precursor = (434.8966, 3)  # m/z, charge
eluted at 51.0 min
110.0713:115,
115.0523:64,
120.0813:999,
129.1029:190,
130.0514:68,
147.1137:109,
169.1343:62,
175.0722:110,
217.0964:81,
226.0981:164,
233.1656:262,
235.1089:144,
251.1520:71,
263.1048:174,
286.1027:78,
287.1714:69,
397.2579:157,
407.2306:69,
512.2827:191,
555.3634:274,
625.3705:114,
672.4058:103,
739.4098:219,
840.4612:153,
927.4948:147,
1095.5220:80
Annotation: 147.1137: y1 +K, 397.2579: y3 +HL, 512.2827: y4 +D, 625.3705: y5 +L, 739.4098: y6 +N, 840.4612: y7 +T, 927.4948: y8 +S, 129.1029: y1-H2O, 233.1656: a2, 235.1089: int(FD-CO), 251.1520: int(HL), 263.1048: int(FD), 110.0713: imm(H), 120.0813: imm(F)
First choice: LFDSTNLDHLK
Confidence: firm
Other possibilities: none
Modifications: none | Chemical formula: C58H91N15O19 | Precursor mass error: +4.9 ppm | Bond coverage: 7 of 10 | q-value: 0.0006 | Measured neutral mass: 1301.668 Da | Order taken from the database: L1-D3, H9-L10

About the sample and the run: Organisms in this study: Anolis carolinensis and Pogona vitticeps. Sample details: material: back skin. The digest was prepared with trypsin. Mass spectrometer: Orbitrap Exploris 480. Fragmentation method: HCD.